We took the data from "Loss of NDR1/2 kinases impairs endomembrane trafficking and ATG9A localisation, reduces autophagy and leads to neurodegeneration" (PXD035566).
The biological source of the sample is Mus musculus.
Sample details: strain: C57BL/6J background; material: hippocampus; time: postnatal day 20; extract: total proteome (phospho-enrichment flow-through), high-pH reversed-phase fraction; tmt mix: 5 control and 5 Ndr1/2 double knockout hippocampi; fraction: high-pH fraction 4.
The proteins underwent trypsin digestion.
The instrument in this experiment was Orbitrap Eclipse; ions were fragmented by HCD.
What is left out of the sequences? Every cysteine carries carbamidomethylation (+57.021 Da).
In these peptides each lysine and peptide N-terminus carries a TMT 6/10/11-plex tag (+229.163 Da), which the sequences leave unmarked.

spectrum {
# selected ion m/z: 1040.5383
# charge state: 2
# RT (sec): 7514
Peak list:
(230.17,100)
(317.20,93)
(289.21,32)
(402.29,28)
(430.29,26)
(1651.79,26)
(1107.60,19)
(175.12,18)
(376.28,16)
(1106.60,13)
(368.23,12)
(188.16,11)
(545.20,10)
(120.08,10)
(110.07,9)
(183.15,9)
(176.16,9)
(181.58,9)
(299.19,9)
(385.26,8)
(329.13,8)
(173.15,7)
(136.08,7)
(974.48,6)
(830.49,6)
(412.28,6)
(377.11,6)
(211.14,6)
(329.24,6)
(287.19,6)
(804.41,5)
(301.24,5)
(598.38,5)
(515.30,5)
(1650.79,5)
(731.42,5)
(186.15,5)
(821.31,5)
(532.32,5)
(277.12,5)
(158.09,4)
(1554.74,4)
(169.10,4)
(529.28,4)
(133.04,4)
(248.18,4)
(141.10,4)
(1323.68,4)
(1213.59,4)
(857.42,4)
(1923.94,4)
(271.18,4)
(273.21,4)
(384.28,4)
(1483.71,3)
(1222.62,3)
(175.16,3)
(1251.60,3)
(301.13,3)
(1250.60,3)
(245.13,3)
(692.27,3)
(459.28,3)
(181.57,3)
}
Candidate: SIPACTDFEVAQFPLR
Probability correct: 99%
Modifications: only the fixed ones | Calculated monoisotopic mass: 2079.0662 Da | Intensity explained: 69% | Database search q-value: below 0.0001 | Source protein: SPARC-like protein 1 (Sparcl1, P70663) | Residues: 497-512 | Species: Mus musculus | Neutral mass: 2079.062 Da | Order not fixed by the main ion series: P3-A4, C5-D7, F8-E9, A11-Q12, P14-L15
Fragment annotation: 175.12 -> y1+ | 385.26 -> y3+ | 532.32 -> y4+ | 731.42 -> y6+ | 830.49 -> y7+ | 1106.60 -> y9+ | 1650.79 -> y14+ | 317.20 -> b1+ | 430.29 -> b2+ | 598.38 -> b4+ | 974.48 -> b7+ | 1250.60 -> b9+ | 158.09 -> y1-NH3+ | 271.18 -> y2-NH3+ | 368.23 -> y3-NH3+ | 515.30 -> y4-NH3+ | 412.28 -> b2-H2O+ | 289.21 -> a1+ | 402.29 -> a2+ | 141.10 -> int(PA-CO) | 169.10 -> int(PA) | 183.15 -> int(IP-CO) | 211.14 -> int(IP) | 245.13 -> int(FP) | 277.12 -> int(FE) | 329.13 -> int(PAC) | 377.11 -> int(CTD) | 545.20 -> int(PACTD) | 692.27 -> int(PACTDF) | 120.08 -> imm. F | 133.04 -> imm. C(cam) | 230.17 -> intact tag | 1251.60 -> b9+ iso1